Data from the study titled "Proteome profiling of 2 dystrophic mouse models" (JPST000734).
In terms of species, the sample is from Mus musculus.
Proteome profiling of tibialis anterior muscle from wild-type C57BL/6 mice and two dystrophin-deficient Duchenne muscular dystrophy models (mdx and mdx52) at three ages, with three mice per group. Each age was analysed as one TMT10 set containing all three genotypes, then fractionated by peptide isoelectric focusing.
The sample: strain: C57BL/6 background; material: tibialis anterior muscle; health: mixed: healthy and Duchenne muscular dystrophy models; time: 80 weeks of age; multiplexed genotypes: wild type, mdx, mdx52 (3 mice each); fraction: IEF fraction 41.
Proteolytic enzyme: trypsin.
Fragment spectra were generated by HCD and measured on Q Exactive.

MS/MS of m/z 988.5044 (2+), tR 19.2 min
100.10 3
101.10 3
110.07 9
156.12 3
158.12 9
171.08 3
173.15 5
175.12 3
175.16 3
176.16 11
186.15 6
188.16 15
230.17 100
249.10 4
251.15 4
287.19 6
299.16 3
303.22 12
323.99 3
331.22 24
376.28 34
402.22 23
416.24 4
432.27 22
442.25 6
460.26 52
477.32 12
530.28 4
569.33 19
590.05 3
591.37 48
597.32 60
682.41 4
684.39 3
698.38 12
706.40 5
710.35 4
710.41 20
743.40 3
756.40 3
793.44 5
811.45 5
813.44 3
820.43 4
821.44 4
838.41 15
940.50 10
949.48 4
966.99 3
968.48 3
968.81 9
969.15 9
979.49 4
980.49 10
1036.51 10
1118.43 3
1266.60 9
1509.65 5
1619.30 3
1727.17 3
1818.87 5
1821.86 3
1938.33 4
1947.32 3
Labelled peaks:
  376.28 y1
  477.32 y2
  591.37 y3
  706.40 y4
  820.43 y5
  949.48 y6
  1036.51 y7
  1266.60 y9
  331.22 b1
  460.26 b2
  597.32 b3
  710.41 b4
  811.45 b5
  940.50 b6
  442.25 b2-H2O
  793.44 b5-H2O
  303.22 a1
  432.27 a2
  569.33 a3
  682.41 a4
  979.49 precursor-H2O^2+
  251.15 internal HL
  110.07 imm. H
  230.17 intact tag
  821.44 y5 isotope
Top hit: (+229.16)-TEHLTESENDNTK(+229.16)
Confidence: 0.99
Modified residues: a TMT 6/10/11-plex tag on the N-terminus and a TMT 6/10/11-plex tag on K13; Formula: C76[13C]8H136N20[15N]2O32; Theoretical neutral mass: 1974.9900 Da; Share of listed intensity explained: 69%; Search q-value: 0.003; From protein: PDZ and LIM domain protein 5 (Pdlim5, Q8CI51); Protein positions: 292-304; Specificity: one end was not made by the enzyme